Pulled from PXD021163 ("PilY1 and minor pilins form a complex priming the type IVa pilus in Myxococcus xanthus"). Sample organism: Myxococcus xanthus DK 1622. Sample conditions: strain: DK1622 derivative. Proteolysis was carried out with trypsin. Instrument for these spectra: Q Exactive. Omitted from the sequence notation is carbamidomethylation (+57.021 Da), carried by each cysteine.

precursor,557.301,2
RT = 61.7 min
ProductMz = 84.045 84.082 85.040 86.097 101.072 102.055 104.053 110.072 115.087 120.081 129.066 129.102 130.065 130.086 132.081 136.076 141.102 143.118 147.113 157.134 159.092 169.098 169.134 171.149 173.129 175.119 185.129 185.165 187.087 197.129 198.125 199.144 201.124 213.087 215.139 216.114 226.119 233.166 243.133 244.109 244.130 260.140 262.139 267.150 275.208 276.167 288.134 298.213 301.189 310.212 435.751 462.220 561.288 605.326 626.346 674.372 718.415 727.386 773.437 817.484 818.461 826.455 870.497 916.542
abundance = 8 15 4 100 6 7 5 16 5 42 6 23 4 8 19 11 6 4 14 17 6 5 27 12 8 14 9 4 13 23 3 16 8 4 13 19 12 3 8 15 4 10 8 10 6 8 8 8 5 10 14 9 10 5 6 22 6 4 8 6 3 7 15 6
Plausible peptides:
- GWPVLVAEDK	99%
Mods: none; Chemical formula: C52H80N12O15; Calculated mass: 1112.5866 Da; Intensity explained: 43%; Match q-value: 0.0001; Taxon: Myxococcus xanthus; Observed mass: 1112.587 Da; Order not fixed by the main ion series: G1-W2, A7-E8
Peak identities: 84.045 imm(E-H2O), 84.082 imm(K-NH3), 86.097 imm(L/I), 102.055 imm(E), 129.102 y1-H2O, 130.086 y1-NH3, 147.113 y1, 159.092 imm(W), 216.114 a2, 244.109 b2, 244.130 y2-H2O, 262.139 y2, 310.212 internal PVL, 435.751 y8²⁺, 462.220 y4, 561.288 y5, 674.372 y6, 773.437 y7, 870.497 y8